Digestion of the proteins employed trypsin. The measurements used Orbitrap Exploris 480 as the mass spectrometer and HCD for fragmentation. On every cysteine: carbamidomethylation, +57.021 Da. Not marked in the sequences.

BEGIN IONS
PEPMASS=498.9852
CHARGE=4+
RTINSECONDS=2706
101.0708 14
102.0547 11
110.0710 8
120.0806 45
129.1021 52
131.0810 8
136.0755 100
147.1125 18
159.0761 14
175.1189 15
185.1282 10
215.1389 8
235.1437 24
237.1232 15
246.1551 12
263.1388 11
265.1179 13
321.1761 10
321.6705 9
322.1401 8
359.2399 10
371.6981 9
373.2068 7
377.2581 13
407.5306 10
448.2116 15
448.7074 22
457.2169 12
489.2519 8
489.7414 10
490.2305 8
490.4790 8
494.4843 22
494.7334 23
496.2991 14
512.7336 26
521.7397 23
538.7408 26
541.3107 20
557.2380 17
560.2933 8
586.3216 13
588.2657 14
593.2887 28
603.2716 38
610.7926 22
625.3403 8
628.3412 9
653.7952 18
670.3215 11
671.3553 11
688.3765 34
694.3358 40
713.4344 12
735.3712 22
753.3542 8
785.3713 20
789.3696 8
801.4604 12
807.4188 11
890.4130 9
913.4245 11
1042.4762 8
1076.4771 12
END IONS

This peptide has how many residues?
It has 16 residues.

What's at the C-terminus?
Residue: arginine (R).

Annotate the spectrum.
101.0708: a1, 102.0547: imm E, 110.0710: imm H, 136.0755: imm Y, 175.1189: y1, 185.1282: int LA, 215.1389: int IT, 237.1232: int TY-CO, 246.1551: y2, 265.1179: int TY, 359.2399: y3, 448.2116: y7-H2O 2+, 448.7074: y7-NH3 2+, 457.2169: y7 2+, 494.4843: p-H2O 4+, 494.7334: p-NH3 4+, 496.2991: y4, 512.7336: y8-H2O 2+, 521.7397: y8 2+, 557.2380: b5-NH3, 603.2716: y9 2+, 625.3403: y5, 653.7952: y10 2+, 670.3215: b6-NH3, 785.3713: y6, 913.4245: y7, 1042.4762: y8

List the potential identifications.
QAMKDITYEQCEHLAR [confident, 99%]
Another precursor seems to contribute: TGYVGETNDFTHR [z=3] - 159.0761: b2, 322.1401: b3, 560.2933: y4, 890.4130: y7, 1076.4771: y9